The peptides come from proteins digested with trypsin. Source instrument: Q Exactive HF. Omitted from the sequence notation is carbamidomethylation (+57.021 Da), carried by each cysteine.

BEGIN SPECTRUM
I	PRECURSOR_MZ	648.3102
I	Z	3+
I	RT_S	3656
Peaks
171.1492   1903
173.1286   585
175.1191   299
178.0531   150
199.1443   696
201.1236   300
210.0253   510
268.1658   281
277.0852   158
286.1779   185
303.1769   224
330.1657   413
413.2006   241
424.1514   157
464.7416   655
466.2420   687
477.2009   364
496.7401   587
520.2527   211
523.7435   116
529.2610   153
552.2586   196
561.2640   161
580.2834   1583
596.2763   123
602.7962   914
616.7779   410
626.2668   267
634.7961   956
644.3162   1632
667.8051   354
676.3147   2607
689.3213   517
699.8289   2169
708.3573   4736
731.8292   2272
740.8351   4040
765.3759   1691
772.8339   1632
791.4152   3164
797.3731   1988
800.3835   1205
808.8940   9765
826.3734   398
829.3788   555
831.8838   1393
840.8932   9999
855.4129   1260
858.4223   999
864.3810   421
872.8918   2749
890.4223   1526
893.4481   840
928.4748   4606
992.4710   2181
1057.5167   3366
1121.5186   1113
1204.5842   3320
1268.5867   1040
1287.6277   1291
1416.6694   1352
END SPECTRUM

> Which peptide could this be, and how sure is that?
VVSIEM[Oxidation]FEHM[Oxidation]KNYQR, very high

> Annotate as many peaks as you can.
y1 175.1191, y2 303.1769, y3 466.2420, y4 580.2834, y6 855.4129, y7 992.4710, y7²⁺ 496.7401, y8 1121.5186, y8²⁺ 561.2640, y9 1268.5867, y9²⁺ 634.7961, y11²⁺ 772.8339, y12²⁺ 829.3788, y13²⁺ 872.8918, b2 199.1443, b3 286.1779, y6-CH4SO 791.4152, y7-CH4SO 928.4748, y7-CH4SO²⁺ 464.7416, y8-CH4SO 1057.5167, y8-CH4SO²⁺ 529.2610, y8-H2O²⁺ 552.2586, y9-CH4SO 1204.5842, y9-CH4SO²⁺ 602.7962, y11-CH4SO²⁺ 740.8351, y12-CH4SO²⁺ 797.3731, y13-CH4SO²⁺ 840.8932, y13-NH3²⁺ 864.3810, b3-H2O 268.1658, a2 171.1492, internal SIE 330.1657, internal EM[Oxidation]F 424.1514, internal SIEM[Oxidation] 477.2009